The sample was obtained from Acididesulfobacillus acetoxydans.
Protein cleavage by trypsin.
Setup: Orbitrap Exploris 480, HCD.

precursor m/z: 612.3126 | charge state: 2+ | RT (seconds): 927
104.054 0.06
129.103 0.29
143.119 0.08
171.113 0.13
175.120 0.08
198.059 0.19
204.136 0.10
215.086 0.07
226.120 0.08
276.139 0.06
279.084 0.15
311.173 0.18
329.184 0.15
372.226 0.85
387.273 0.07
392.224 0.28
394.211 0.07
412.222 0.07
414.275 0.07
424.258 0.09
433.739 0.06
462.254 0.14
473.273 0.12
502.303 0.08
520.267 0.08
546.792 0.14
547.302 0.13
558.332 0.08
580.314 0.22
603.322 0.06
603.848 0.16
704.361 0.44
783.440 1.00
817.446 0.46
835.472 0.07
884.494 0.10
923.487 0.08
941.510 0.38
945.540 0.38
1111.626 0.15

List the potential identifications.
MM[+15.9949]KISDDVLR [95%]; alternatively M[+15.9949]MKISDDVLR [5%]
Same sequence; the site is what is uncertain.

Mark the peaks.
mz,ion
104.054,imm M
175.120,y1
215.086,b2-CH4SO
279.084,b2
387.273,y3
473.273,y8²⁺
502.303,y4
520.267,b4
546.792,y9²⁺
580.314,precursor-CH4SO²⁺
704.361,y6
817.446,y7
945.540,y8

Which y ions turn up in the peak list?
y1, y3, y4, y6, y7, y8 and y9.

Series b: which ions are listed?
b2 and b4.

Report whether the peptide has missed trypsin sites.
The sequence shows 1: after K3.